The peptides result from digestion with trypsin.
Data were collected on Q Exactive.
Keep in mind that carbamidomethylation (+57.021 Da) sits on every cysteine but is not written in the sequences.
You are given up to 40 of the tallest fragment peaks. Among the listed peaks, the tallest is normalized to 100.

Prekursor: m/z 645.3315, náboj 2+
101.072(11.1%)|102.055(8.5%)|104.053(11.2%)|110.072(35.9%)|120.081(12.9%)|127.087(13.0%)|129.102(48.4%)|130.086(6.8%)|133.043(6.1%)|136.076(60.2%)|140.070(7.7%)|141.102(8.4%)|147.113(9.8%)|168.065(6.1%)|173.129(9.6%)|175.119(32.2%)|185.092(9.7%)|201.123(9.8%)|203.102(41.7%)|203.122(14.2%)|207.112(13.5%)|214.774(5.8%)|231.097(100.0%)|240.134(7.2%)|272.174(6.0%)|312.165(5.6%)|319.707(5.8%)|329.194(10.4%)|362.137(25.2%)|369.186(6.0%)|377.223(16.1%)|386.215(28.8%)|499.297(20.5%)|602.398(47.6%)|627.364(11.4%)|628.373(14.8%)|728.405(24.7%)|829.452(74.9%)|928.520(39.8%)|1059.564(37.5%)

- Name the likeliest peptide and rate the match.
  1. TEMVTTQLGPGR (confident, 99%)

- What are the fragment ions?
  231.097 b2, 829.452 y8, 203.102 a2, 928.520 y9, 1059.564 y10, 175.119 y1, 386.215 y4, 362.137 b3, 728.405 y7, 499.297 y5, 627.364 y6, 104.053 immonium M, 101.072 immonium Q, 329.194 y3, 201.123 int(VT), 173.129 int(VT-CO), 102.055 immonium E, 369.186 y4-NH3, 312.165 y3-NH3

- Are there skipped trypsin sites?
  Missed cleavages: none.

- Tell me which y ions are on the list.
  y1, y3, y4, y5, y6, y7, y8, y9 and y10.

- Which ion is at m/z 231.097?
  The peak at m/z 231.097 comes from b2, that is, the first 2 residues (TE), charge 1+.

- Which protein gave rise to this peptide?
  J domain-containing protein (DPMN_184562, A0A9D4DJU5), residues 173 to 184.